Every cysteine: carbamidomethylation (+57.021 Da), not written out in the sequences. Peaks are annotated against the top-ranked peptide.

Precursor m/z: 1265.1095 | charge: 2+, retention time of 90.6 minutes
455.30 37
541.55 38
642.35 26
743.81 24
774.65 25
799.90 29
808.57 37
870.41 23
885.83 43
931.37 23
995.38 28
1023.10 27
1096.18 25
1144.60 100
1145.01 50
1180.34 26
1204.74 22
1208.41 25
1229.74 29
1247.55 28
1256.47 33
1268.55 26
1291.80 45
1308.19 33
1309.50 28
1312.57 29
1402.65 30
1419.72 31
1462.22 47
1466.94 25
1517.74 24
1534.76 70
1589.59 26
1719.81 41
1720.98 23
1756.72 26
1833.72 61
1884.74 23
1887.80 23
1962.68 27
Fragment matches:
- 541.55: y5
- 642.35: y6
- 995.38: b9
- 1096.18: y21^2
- 1144.60: y22^2
- 1204.74: y12
- 1256.47: p-H2O^2
- 1291.80: y13
- 1419.72: y14
- 1517.74: y15-NH3
- 1534.76: y15
- 1719.81: y17
- 1720.98: y17 M+1
- 1756.72: b17
- 1833.72: y18
- 1887.80: b18
- 1962.68: y19
Shortlist:
* QLPEVENGQDQSGSTSVMTLVGPR (prob. 99%)
Modified residues: none
Molecular formula: C104H173N31O40S
Precursor neutral mass: 2528.204 Da
Order taken from the database: Q1-L2, E4-V5, G8-Q9, G13-V17, L20-R24

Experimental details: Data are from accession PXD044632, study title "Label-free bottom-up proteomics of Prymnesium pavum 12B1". organism=Prymnesium parvum. Conditions of this sample: strain: 12B1; material: lyophilized cell pellet; extract: tryptic peptides (urea/SDS lysate). Digestion was done with trypsin. For these measurements the instrument was Orbitrap Fusion and fragmentation was done by CID. MS2 resolution: low (0.5 m/z tolerance).